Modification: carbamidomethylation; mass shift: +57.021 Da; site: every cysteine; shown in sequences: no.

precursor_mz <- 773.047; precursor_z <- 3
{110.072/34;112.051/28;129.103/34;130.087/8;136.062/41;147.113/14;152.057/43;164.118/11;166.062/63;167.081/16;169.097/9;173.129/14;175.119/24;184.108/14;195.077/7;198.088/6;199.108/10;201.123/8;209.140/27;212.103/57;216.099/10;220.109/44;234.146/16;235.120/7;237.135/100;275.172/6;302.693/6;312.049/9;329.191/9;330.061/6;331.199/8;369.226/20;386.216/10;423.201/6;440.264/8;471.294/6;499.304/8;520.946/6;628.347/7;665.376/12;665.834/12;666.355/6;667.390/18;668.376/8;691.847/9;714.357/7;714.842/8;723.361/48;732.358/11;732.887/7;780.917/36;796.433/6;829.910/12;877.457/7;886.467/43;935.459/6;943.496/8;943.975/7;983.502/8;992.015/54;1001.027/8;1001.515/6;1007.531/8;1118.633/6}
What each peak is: none
Ranked matches: unidentified
Observed mass: 2316.119 Da

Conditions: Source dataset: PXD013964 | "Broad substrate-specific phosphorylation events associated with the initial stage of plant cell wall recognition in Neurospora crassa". Biological source: Neurospora crassa. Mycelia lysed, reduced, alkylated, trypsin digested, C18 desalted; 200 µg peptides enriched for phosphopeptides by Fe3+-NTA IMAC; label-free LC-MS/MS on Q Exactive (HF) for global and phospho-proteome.